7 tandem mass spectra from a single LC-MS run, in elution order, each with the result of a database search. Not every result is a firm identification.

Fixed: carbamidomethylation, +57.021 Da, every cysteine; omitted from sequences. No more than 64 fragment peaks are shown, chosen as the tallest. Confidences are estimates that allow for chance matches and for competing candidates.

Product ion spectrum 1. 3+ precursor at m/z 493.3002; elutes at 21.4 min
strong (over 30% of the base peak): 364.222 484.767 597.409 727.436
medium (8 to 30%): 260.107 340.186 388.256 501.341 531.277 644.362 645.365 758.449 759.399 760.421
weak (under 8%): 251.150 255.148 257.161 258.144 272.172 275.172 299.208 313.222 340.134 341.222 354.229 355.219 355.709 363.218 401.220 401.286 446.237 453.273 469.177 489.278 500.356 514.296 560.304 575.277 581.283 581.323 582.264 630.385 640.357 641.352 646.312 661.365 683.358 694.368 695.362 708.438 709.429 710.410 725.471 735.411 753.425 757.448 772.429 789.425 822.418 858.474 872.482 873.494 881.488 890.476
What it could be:
* AQKPQSLQPVLLR 0.90
Bonds covered: 4 of 12 | Taxon: Myxococcus xanthus
Peak identities:
- 299.208: y5++
- 401.286: y3
- 500.356: y4
- 597.409: y5
- 708.438: y6-NH3
- 725.471: y6
- 735.411: b7-H2O
- 753.425: b7
- 881.488: b8
Likely also present: QMPELLQK, charge 2, m/z 493.77; its peaks: b2 260.107, y2 275.172, y3 388.256, y4 501.341, y5 630.385, y6 727.436, y7 858.474

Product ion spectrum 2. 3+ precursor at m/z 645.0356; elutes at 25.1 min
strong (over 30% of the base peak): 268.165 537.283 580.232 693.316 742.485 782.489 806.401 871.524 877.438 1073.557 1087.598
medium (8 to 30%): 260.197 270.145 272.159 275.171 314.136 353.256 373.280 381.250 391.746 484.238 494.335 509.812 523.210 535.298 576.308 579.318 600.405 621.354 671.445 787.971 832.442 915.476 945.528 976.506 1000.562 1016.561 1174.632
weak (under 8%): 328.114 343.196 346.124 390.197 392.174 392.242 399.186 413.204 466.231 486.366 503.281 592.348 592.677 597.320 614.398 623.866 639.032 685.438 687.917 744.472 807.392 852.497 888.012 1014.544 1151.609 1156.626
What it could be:
* ASAESIKLDVHPANLIVR 0.99
Bonds covered: 11 of 17 | Taxon: Myxococcus xanthus
Peak identities:
- 391.746: y7++
- 509.812: y9++
- 576.308: b11++
- 592.348: y16+++
- 592.677: y16+++ iso1
- 614.398: y5
- 621.354: y17+++
- 623.866: y11++
- 639.032: precursor-H2O+++
- 685.438: y6
- 687.917: y12++
- 782.489: y7
- 787.971: y14++
- 852.497: y15++
- 888.012: y16++
- 915.476: b9
- 1014.544: b10
- 1151.609: b11
Likely also present: SEPVAIIGMGCR, charge 2, m/z 645.32; its peaks: b3 314.136, y3 392.174, b4 413.204, b5 484.238, y4 523.210, y5 580.232, b6 597.320, y6 693.316, y7 806.401, y8 877.438, y9 976.506, y10 1073.557

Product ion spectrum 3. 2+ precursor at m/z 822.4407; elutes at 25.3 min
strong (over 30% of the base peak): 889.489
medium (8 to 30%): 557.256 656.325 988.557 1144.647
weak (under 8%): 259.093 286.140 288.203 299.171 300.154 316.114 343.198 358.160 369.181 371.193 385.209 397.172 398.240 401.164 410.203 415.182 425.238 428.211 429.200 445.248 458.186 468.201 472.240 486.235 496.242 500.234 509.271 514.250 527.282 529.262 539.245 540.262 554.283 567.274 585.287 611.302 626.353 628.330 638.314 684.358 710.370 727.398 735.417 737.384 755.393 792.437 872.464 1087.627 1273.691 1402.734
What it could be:
* AAVEEGVVPGGGVAYIR 0.99
Bonds covered: 9 of 16 | Taxon: Myxococcus xanthus
Peak identities:
- 259.093: internal EE
- 286.140: internal EGV
- 288.203: y2
- 300.154: internal AVE
- 316.114: internal EEG
- 343.198: a4
- 358.160: internal VEE
- 371.193: b4
- 385.209: internal EGVV
- 415.182: internal VEEG
- 429.200: internal AVEE
- 445.248: y9++
- 472.240: a5
- 500.234: b5
- 529.262: a6
- 539.245: b6-H2O
- 557.256: b6
- 628.330: a7
- 638.314: b7-H2O
- 656.325: b7
- 727.398: a8
- 735.417: y7
- 737.384: b8-H2O
- 755.393: b8
- 792.437: y8
- 872.464: y9-NH3
- 889.489: y9
- 988.557: y10
- 1087.627: y11
- 1144.647: y12
- 1273.691: y13
- 1402.734: y14

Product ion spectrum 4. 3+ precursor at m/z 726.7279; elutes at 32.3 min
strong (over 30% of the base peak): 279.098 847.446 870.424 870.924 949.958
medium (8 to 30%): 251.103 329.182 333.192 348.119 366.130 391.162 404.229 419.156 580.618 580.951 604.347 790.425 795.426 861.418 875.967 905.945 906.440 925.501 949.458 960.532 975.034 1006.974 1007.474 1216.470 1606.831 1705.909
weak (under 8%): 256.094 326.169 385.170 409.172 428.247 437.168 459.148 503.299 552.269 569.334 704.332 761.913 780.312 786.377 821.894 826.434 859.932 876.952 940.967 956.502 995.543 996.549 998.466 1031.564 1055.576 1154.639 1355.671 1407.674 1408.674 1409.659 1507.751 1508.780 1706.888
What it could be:
* TQVVVETLERLDPEPLDPK 0.90
Bonds covered: 8 of 18 | Taxon: Myxococcus xanthus
Peak identities:
- 329.182: b3
- 428.247: b4
- 569.334: y5
- 761.913: y13++
- 795.426: y7
- 826.434: y14++
- 875.967: y15++
- 925.501: y16++
- 975.034: y17++
- 1706.888: b15

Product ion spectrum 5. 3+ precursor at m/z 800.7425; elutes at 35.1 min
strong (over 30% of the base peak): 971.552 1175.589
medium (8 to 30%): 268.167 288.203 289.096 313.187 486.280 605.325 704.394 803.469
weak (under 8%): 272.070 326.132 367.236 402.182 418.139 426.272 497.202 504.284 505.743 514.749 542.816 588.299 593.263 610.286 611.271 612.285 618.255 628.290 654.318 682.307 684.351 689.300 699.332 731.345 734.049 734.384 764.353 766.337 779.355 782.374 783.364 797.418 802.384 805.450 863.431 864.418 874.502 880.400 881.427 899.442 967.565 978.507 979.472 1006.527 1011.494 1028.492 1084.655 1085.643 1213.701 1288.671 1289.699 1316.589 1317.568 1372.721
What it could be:
* EVDNGLATVECQLPAVVTTDLR 0.99
Bonds covered: 12 of 21 | Taxon: Myxococcus xanthus
Peak identities:
- 268.167: internal PAV
- 288.203: y2
- 289.096: internal CQ
- 326.132: b3-H2O
- 367.236: internal PAVV
- 402.182: internal CQL
- 418.139: internal ECQ
- 486.280: y9++
- 497.202: b5-H2O
- 504.284: y4
- 542.816: y10++
- 588.299: y5-NH3
- 605.325: y5
- 610.286: b6-H2O
- 611.271: b6-NH3
- 628.290: b6
- 682.307: b7-NH3
- 699.332: b7
- 704.394: y6
- 782.374: b8-H2O
- 783.364: b8-NH3
- 803.469: y7
- 874.502: y8
- 881.427: b9-H2O
- 899.442: b9
- 971.552: y9
- 1028.492: b10
- 1084.655: y10
- 1316.589: b12
- 1372.721: y12
Likely also present: ALQLPVVTGTEWMR, charge 2, m/z 800.93; its peaks: b3 313.187, b4 426.272, y6 779.355, y7 880.400, y8 979.472, y10 1175.589, y11 1288.671

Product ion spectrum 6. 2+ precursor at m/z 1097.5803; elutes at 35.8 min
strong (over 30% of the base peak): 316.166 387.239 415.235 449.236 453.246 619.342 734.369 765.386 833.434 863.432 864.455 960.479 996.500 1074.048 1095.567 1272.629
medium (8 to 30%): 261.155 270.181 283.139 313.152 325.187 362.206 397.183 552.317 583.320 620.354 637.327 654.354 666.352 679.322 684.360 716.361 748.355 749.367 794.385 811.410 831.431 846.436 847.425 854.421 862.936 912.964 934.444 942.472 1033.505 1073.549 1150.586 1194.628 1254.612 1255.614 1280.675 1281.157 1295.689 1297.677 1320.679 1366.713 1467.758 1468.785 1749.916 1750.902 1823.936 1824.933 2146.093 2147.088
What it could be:
* TKEDLTSVTLAQIIFEEEK 0.60
* LM[Oxidation]EVTRLRDTPILTFMNK 0.05
* none of these 0.35
Peak identities, taking the likeliest candidate:
- 794.385: y6
- 1320.679: y11

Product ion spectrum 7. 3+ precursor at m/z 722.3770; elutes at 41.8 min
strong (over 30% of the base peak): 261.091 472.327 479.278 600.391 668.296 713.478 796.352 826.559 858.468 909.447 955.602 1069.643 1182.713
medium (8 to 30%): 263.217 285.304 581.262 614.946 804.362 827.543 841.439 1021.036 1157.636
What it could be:
* LFGANELIVAEVLQSAESM[Oxidation]K 0.90
Bonds covered: 6 of 19 | Taxon: Myxococcus xanthus
Peak identities:
- 581.262: y5
- 668.296: y6
- 796.352: y7
- 841.439: b8-NH3
- 858.468: b8
- 909.447: y8
- 1157.636: b11

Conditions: Species: Myxococcus xanthus DK 1622. Sample conditions: strain: DK1622 background; material: cells. The protease here was trypsin. How were the spectra acquired? On Orbitrap Exploris 480, using HCD.